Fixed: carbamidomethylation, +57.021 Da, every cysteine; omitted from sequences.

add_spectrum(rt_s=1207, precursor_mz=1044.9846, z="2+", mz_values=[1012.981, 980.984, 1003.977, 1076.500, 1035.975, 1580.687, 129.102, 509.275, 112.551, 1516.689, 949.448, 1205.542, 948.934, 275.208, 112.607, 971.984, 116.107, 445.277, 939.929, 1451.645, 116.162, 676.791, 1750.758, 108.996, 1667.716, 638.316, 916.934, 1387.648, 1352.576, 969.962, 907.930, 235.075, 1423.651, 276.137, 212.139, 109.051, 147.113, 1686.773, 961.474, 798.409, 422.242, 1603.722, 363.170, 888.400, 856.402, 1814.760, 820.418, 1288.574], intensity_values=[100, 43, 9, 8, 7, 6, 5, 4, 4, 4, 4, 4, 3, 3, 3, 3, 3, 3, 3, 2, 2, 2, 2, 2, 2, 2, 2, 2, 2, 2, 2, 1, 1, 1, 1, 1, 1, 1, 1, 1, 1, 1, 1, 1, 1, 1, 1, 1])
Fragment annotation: 147.113 is y_1; 275.208 is y_2; 422.242 is y_3; 509.275 is y_4; 638.316 is y_5; 888.400 is y_14 2+; 798.409 is b_7; 961.474 is b_8; 1076.500 is b_9; 1205.542 is b_10; 1352.576 is b_11; 676.791 is b_11 2+; 1451.645 is b_12; 1580.687 is b_13; 1667.716 is b_14; 1814.760 is b_15; 129.102 is y_1-H2O; 445.277 is y_4-CH4SO; 820.418 is y_7-CH4SO; 856.402 is y_14-CH4SO 2+; 1288.574 is b_11-CH4SO; 1387.648 is b_12-CH4SO; 1516.689 is b_13-CH4SO; 1603.722 is b_14-CH4SO; 1750.758 is b_15-CH4SO; 1423.651 is a_12; 1012.981 is p-CH4SO 2+; 1035.975 is p-H2O 2+
Likeliest peptide: LAEQAERYDEM[+15.9949]VESM[+15.9949]KK (very high, 99%)
PTMs: oxidation on M11 and oxidation on M15 | Theoretical neutral mass: 2087.9504 Da | Error: +2.1 ppm | Intensity explained: 65% | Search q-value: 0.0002 | Protein match: 14-3-3 protein epsilon (YWHAE, P62258) | Residues whose order the peaks leave open: L1-E3, Q4-R7

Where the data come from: The specimen is from Homo sapiens. Sample details: material: right atrium biopsy; clinical group: mitral valve regurgitation; fraction: 7. The protease used was trypsin. Fragment spectra were generated by HCD and measured on Q Exactive.